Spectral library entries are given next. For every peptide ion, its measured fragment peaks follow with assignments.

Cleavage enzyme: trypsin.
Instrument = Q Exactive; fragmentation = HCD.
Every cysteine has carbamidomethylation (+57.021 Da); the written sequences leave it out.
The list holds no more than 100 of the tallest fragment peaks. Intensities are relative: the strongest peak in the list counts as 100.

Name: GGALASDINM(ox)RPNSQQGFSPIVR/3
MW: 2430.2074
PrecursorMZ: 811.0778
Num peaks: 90
110.071 5
120.080 3 imm F
129.143 3
136.075 7
141.066 20
157.133 13
175.119 26 y1
183.113 5
183.149 6
185.128 11
186.087 72 b3
197.126 3
206.586 3
208.094 5
210.200 3
211.144 6
212.102 13
229.128 11
242.150 6 int. GAL
254.150 11
255.107 4
256.165 6 int. ALA
257.124 38
271.175 39 a4
272.174 5
273.119 4
274.101 6 int. ASD
295.041 4
297.191 8
299.170 26 b4
325.186 17
342.212 26 a5
343.158 6 int. DIN
368.192 5
370.207 15 b5
387.184 3 int. LASD
465.208 3
467.296 4 y4-NH3
483.219 4
484.325 7 y4
511.217 7
528.238 5
536.244 5
554.252 7 b7-H2O
559.344 5
564.241 4
571.353 11 y5
582.251 10
599.276 13
665.354 5 y12²⁺
667.331 5 b8-H2O
673.267 4
695.336 4
698.347 6
712.362 6
718.420 5 y6
734.879 4 y13-NH3²⁺
743.394 13 y13²⁺
775.443 25 y7
785.405 7
816.912 12 y14²⁺
841.938 31 y15-CH4SO²⁺
865.430 7 y15-NH3²⁺
873.938 30 y15²⁺
875.428 5
894.503 9
895.491 5
898.482 38 y16-CH4SO²⁺
903.497 13 y8
930.472 25 y16²⁺
930.983 31
955.992 34 y17-CH4SO²⁺
980.982 4
987.995 22 y17²⁺
990.988 10
999.288 6
999.510 100 y18-CH4SO²⁺
1017.983 4
1021.504 5
1022.500 7 y18-H2O²⁺
1026.013 7
1026.513 9
1031.508 58 y18²⁺
1035.027 86 y19-CH4SO²⁺
1058.018 8 y19-H2O²⁺
1058.514 13 y19-NH3²⁺
1067.027 57 y19²⁺
1091.552 7
1092.070 6
1329.675 12 y12
Reliability: 0.99

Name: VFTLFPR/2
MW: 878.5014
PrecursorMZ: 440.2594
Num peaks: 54
110.071 6
120.071 5
120.081 100 imm F
127.686 3
128.053 6
130.065 4
136.075 12
140.082 3
158.093 5 y1-NH3
160.042 62
160.075 6
174.058 31
175.119 18 y1
180.065 6
185.129 7
187.144 9 int. TL-CO
192.064 3
212.138 4
215.138 6 int. TL
218.047 4
219.149 54 a2
221.093 4
247.143 14 b2
249.123 6 int. FT
255.144 22 y2-NH3
264.031 4
272.172 15 y2
299.207 4
307.110 5
309.125 5
327.200 5
335.104 21
353.115 14
357.886 11
358.885 10
359.027 5
359.886 16
361.081 4
373.899 8
379.095 4
399.790 8
402.211 7 y3-NH3
419.239 21 y3
421.830 6
421.957 11
422.953 5
456.292 12
457.976 5
532.323 24 y4
589.344 7
633.370 78 y5
643.354 12
762.424 14 y6-H2O
780.440 17 y6
Reliability: 0.99

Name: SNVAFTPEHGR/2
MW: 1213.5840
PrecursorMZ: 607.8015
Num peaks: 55
110.071 9 imm H
112.087 3 imm R-NH3
118.069 4
120.081 8 imm F
120.369 2
129.102 13
136.066 3
136.075 15
147.113 5
157.061 5
158.092 3 y1-NH3
167.056 6
171.113 3 int. VA
174.087 3 a2
175.119 19 y1
184.072 5 b2-H2O
185.056 7 b2-NH3
191.117 4
199.107 3 int. TP
201.123 3
202.082 100 b2
203.760 2
207.985 3
214.118 3 int. NV
221.085 3
225.043 8
239.095 11
256.129 5
273.156 5 a3
283.137 3 b3-H2O
298.151 7 y5²⁺
299.062 5
301.150 30 b3
304.161 7
327.167 7
339.666 2 y6-H2O²⁺
356.194 16
369.200 17 y3
372.188 8 b4
498.250 4
535.267 3
575.289 3
589.292 5
595.294 43 y5
652.315 3
696.337 24 y6
825.397 4 y7-H2O
843.408 43 y7
876.320 2
896.444 4 y8-H2O
913.369 3
914.447 47 y8
916.463 4
1000.841 3
1013.514 9 y9
Reliability: 0.99

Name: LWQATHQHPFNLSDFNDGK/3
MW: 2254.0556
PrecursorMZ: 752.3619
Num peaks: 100
110.071 19 imm H
120.081 24 imm F
129.102 24 y1-H2O
130.050 7
130.065 10
130.086 9 y1-NH3
132.081 21
136.075 25
141.090 7
141.102 100
147.075 9
147.112 16 y1
159.092 44 imm W
175.118 13
186.123 10 y2-H2O
187.070 7
187.086 25
200.104 6 int. QA
204.134 49 y2
208.190 8
217.134 19 int. PF-CO
233.165 10
239.113 8 int. TH
245.129 8 int. PF
249.097 7
249.159 32
266.124 10 int. HQ
272.175 60 a2
277.154 14
298.115 8
299.170 7
300.169 46 b2
312.176 8
315.146 10 int. WQ
319.159 20 y3
359.173 18
380.162 7
385.169 7
421.187 6
428.229 14 b3
433.204 18 y4
438.208 12 int. QATH
454.231 7
487.749 6
549.242 9
569.277 24
575.266 14
580.270 35 y5
612.309 7
624.289 7
627.290 12 y11²⁺
640.304 8
647.290 6
656.288 11
658.307 11
680.304 8
680.821 9 b11²⁺
682.356 17
685.317 6
686.297 13
695.298 11 y6
703.314 9
704.327 6
709.330 8
712.831 17
734.321 8
735.322 13
782.330 30 y7
828.383 7 y14²⁺
829.421 16
830.447 9
838.391 8 b14²⁺
865.426 9 b7
868.376 6
874.440 7
878.899 8 y15²⁺
879.404 12 y15²⁺ iso1
895.412 17 y8
905.911 10 y16-NH3²⁺
914.429 20 y16²⁺
916.456 16
952.443 7
960.926 8
969.450 8 y17-H2O²⁺
969.944 38 y17-NH3²⁺
974.479 6
978.441 6 y17²⁺
978.942 13 y17²⁺ iso1
1002.488 17 b8
1009.457 26 y9
1045.492 10
1050.439 7
1148.517 27
1149.506 15
1156.515 15 y10
1236.549 7 y11-NH3
1245.560 8
1253.585 36 y11
1311.557 6
1390.630 10 y12
Reliability: 0.99

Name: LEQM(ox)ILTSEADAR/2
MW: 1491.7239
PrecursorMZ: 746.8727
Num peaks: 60
136.076 7
147.113 5
162.825 4
175.119 16 y1
195.076 8
208.467 5
212.103 4
214.101 18
215.139 23 a2
233.132 5 int. M(ox)I-CO
240.098 7 int. EQ-H2O
242.097 13
243.133 18 b2
246.155 88 y2
258.109 4 int. EQ
259.074 13
261.128 6 int. M(ox)I
276.100 18 int. QM(ox)
301.861 4
344.162 12
361.186 8 y3
371.191 26 b3
372.155 18
374.212 5 int. M(ox)IL
387.133 13 int. EQM(ox)-H2O
389.183 7 int. QM(ox)I
390.196 7
405.145 5 int. EQM(ox)
432.218 13 y4
433.140 5
473.219 5
482.202 4
497.284 5
500.216 9 b4-H2O
503.273 5
518.227 23 b4
561.262 9 y5
567.311 5 b5-CH4SO
568.289 5
584.801 7
585.314 4
586.287 9
603.317 6 a5
616.801 15 y11-H2O²⁺
631.318 7 b5
648.293 37 y6
680.386 5
706.354 5
714.869 6 prec-CH4SO²⁺
749.341 100 y7
844.410 6 y8-H2O
849.435 4
862.424 95 y8
975.511 43 y9
1036.487 5
1058.549 22 y10-CH4SO
1122.541 10 y10
1186.603 6 y11-CH4SO
1250.584 6
1527.588 5
Reliability: 0.99